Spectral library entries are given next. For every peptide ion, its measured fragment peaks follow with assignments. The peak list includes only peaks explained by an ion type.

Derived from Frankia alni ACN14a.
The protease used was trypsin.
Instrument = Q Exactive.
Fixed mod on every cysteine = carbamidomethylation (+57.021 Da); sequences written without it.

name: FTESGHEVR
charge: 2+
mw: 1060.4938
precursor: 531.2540
msms:
- [102.055, 6, "Imm-E"]
- [110.071, 8, "Imm-H"]
- [112.087, 3, "Imm-R-NH3"]
- [120.081, 100, "Imm-F"]
- [158.092, 2, "y1-NH3"]
- [175.119, 37, "y1"]
- [221.128, 59, "a2"]
- [231.115, 34, "b2-H2O"]
- [249.123, 24, "b2"]
- [270.647, 3, "y4^2+"]
- [274.187, 31, "y2"]
- [299.160, 5, "y5^2+"]
- [324.128, 2, "int(GHE)"]
- [342.674, 24, "y6^2+"]
- [360.154, 9, "b3-H2O"]
- [398.190, 30, "y7-H2O^2+"]
- [403.229, 12, "y3"]
- [407.195, 9, "y7^2+"]
- [411.159, 2, "int(ESGH)"]
- [448.714, 10, "y8-H2O^2+"]
- [457.719, 37, "y8^2+"]
- [540.286, 11, "y4"]
- [597.310, 25, "y5"]
- [684.341, 70, "y6"]
- [788.313, 2, "b7"]
- [795.374, 11, "y7-H2O"]
- [813.385, 76, "y7"]
- [914.430, 24, "y8"]
Estimated confidence: 0.99

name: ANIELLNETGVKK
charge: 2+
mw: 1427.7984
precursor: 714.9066
msms:
- [129.102, 15, "y1-H2O"]
- [130.086, 4, "y1-NH3"]
- [147.113, 9, "y1"]
- [158.092, 5, "a2"]
- [169.061, 14, "b2-NH3"]
- [186.087, 100, "b2"]
- [200.139, 7, "int(NI-CO)"]
- [215.139, 8, "int(IE-CO)"]
- [228.134, 8, "int(NI)"]
- [243.134, 16, "int(IE)"]
- [271.176, 9, "a3"]
- [275.208, 14, "y2"]
- [282.145, 4, "b3-NH3"]
- [299.171, 24, "b3"]
- [356.220, 6, "int(IEL)"]
- [357.176, 6, "int(NIE)"]
- [357.253, 4, "y3-NH3"]
- [400.220, 5, "a4"]
- [411.187, 7, "b4-NH3"]
- [428.213, 19, "b4"]
- [431.298, 9, "y4"]
- [513.306, 4, "a5"]
- [524.273, 8, "b5-NH3"]
- [532.345, 13, "y5"]
- [541.299, 8, "b5"]
- [565.825, 4, "y10^2+"]
- [622.368, 11, "y11^2+"]
- [661.388, 9, "y6"]
- [679.384, 3, "y12^2+"]
- [706.395, 4, "precursor-NH3^2+"]
- [775.431, 36, "y7"]
- [871.487, 4, "y8-NH3"]
- [888.516, 47, "y8"]
- [1001.600, 43, "y9"]
- [1112.630, 7, "y10-H2O"]
- [1130.642, 40, "y10"]
- [1243.730, 11, "y11"]
Estimated confidence: 0.99

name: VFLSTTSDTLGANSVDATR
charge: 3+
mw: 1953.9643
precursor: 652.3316
msms:
- [143.118, 20, "int(LG-CO)"]
- [145.097, 14, "int(AT-CO)"]
- [171.113, 37, "int(LG)"]
- [173.092, 19, "int(AT)"]
- [173.129, 28, "int(LS-CO)"]
- [175.119, 71, "y1"]
- [187.071, 16, "int(DA)"]
- [201.123, 14, "int(LS)"]
- [215.139, 17, "int(TL)"]
- [219.149, 60, "a2"]
- [242.149, 19, "int(LGA)"]
- [247.144, 53, "b2"]
- [347.204, 35, "y3"]
- [462.229, 43, "y4"]
- [561.301, 34, "y5"]
- [648.336, 40, "y6"]
- [745.347, 17, "y7-NH3"]
- [762.375, 53, "y7"]
- [816.378, 14, "y8-NH3"]
- [833.414, 34, "y8"]
- [872.434, 16, "y9-H2O"]
- [873.401, 28, "y9-NH3"]
- [890.434, 100, "y9"]
- [952.476, 13, "b9"]
- [986.495, 13, "y10-NH3"]
- [1003.516, 21, "y10"]
Estimated confidence: 0.99

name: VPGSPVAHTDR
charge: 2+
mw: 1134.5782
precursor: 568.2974
msms:
- [110.072, 5, "Imm-H"]
- [112.087, 2, "Imm-R-NH3"]
- [127.086, 2, "int(PG-CO)"]
- [155.082, 21, "int(PG)"]
- [158.093, 1, "y1-NH3"]
- [169.134, 25, "a2"]
- [175.119, 29, "y1"]
- [185.092, 2, "int(SP)"]
- [197.129, 19, "b2"]
- [224.103, 5, "int(PGS-H2O)"]
- [236.140, 1, "b3-H2O"]
- [242.114, 36, "int(PGS)"]
- [254.151, 5, "b3"]
- [268.165, 2, "int(PVA)"]
- [290.148, 1, "y2"]
- [313.186, 9, "a4"]
- [323.172, 7, "b4-H2O"]
- [339.168, 2, "int(PGSP)"]
- [341.182, 16, "b4"]
- [391.194, 8, "y3"]
- [398.210, 31, "y7^2+"]
- [432.720, 21, "y8-H2O^2+"]
- [438.235, 4, "b5"]
- [441.726, 18, "y8^2+"]
- [461.235, 4, "y9-H2O^2+"]
- [470.235, 10, "y9^2+"]
- [509.275, 2, "int(PGSPVA)"]
- [509.758, 16, "y10-H2O^2+"]
- [518.762, 100, "y10^2+"]
- [528.254, 14, "y4"]
- [559.288, 6, "precursor-H2O^2+"]
- [599.288, 20, "y5"]
- [621.296, 1, "int(PVAHTD)"]
- [698.363, 7, "y6"]
- [795.412, 67, "y7"]
- [882.447, 12, "y8"]
- [921.448, 1, "y9-H2O"]
- [939.464, 43, "y9"]
- [1036.518, 11, "y10"]
Estimated confidence: 0.99

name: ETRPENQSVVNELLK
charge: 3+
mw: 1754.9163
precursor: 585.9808
msms:
- [129.103, 16, "y1-H2O"]
- [130.086, 10, "y1-NH3"]
- [147.113, 17, "y1"]
- [214.117, 9, "int(VN)"]
- [226.082, 13, "int(EN-H2O)"]
- [243.109, 26, "int(NQ)"]
- [244.091, 15, "int(EN)"]
- [260.197, 16, "y2"]
- [298.144, 9, "b5-H2O^2+"]
- [343.161, 19, "int(VNE)"]
- [355.165, 16, "b6-H2O^2+"]
- [357.176, 21, "int(NEL)"]
- [369.187, 39, "b3-H2O"]
- [373.282, 13, "y3"]
- [387.199, 9, "b3"]
- [428.203, 8, "b7^2+"]
- [456.246, 17, "int(VNEL)"]
- [462.711, 17, "b8-H2O^2+"]
- [470.263, 7, "int(NELL)"]
- [471.721, 8, "b8^2+"]
- [472.219, 8, "b8^2+ M+1"]
- [502.326, 9, "y4"]
- [595.283, 38, "b5-H2O"]
- [613.295, 13, "b5"]
- [616.370, 38, "y5"]
- [709.326, 25, "b6-H2O"]
- [715.435, 100, "y6"]
- [727.337, 31, "b6"]
- [814.501, 52, "y7"]
- [837.388, 8, "b7-H2O"]
- [855.397, 11, "b7"]
- [901.537, 36, "y8"]
- [924.418, 22, "b8-H2O"]
- [942.426, 14, "b8"]
Estimated confidence: 0.99